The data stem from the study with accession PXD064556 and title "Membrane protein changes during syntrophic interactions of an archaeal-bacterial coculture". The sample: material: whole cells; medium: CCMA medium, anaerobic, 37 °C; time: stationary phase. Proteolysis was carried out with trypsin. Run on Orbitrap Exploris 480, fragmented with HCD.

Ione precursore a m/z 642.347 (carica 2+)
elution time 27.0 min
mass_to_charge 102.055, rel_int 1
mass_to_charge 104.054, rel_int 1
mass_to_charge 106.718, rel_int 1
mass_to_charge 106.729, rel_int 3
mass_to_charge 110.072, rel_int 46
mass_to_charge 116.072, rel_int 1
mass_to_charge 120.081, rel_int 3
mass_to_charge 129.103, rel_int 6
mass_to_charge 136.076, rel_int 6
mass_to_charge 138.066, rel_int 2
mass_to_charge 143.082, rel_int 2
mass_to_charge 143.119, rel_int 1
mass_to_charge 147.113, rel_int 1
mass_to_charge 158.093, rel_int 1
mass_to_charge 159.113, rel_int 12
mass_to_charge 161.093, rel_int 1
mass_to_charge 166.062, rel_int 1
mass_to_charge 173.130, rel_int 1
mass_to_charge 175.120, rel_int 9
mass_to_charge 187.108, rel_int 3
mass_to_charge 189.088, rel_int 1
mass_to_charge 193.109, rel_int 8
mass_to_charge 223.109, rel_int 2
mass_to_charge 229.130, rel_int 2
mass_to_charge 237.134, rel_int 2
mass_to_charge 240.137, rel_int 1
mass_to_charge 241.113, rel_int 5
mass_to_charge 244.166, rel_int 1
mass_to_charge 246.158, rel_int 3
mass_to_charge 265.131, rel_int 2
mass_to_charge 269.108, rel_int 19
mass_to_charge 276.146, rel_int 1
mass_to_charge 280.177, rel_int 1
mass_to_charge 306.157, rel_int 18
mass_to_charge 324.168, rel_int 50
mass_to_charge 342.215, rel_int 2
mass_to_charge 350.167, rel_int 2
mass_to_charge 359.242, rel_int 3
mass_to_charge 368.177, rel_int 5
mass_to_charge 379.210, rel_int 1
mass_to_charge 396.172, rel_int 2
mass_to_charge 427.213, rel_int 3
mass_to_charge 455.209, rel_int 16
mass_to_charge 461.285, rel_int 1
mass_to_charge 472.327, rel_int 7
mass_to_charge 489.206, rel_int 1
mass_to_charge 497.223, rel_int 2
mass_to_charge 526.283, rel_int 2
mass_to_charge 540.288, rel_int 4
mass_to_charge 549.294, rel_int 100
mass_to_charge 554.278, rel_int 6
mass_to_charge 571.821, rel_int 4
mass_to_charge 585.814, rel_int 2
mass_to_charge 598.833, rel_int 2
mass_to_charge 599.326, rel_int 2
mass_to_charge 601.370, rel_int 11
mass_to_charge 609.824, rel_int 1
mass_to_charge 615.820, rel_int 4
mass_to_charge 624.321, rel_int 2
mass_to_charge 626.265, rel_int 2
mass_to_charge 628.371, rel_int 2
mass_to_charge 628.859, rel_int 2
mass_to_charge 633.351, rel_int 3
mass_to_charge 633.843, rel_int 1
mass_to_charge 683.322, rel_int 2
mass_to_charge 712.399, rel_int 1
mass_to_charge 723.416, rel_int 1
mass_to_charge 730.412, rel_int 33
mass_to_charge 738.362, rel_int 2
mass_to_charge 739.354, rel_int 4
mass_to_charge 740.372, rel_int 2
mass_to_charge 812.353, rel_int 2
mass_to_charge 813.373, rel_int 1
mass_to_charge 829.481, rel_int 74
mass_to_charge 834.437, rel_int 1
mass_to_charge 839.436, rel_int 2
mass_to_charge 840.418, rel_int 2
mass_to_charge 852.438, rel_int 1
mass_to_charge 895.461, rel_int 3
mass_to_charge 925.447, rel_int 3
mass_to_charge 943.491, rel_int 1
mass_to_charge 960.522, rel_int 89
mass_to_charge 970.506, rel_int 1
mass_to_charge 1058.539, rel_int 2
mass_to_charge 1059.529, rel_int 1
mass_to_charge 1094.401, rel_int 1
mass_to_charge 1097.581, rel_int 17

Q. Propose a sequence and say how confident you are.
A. SVHMVEEILAR (firm)

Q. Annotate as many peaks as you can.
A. y(1) 175.120; y(2) 246.158; y(3) 359.242; y(4) 472.327; y(5) 601.370; y(6) 730.412; y(7) 829.481; y(8) 960.522; y(9) 1097.581; y(9) 2+ 549.294; y(10) 2+ 598.833; b(2) 187.108; b(3) 324.168; b(4) 455.209; b(5) 554.278; b(6) 683.322; b(8) 925.447; y(1)-NH3 158.093; y(2)-NH3 229.130; y(3)-NH3 342.215; y(6)-H2O 712.399; y(8)-NH3 943.491; y(9)-H2O 2+ 540.288; b(3)-H2O 306.157; a(2) 159.113; a(4) 427.213; a(5) 526.283; int(VH) 237.134; int(HM-CO) 241.113; int(HM) 269.108; int(VHM) 368.177; int(MVEE) 489.206; int(HMVE) 497.223; Imm-E 102.055; Imm-M 104.054; Imm-H 110.072

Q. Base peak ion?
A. m/z 549.294 = y(9) 2+; the last 9 residues (HMVEEILAR), charge 2+.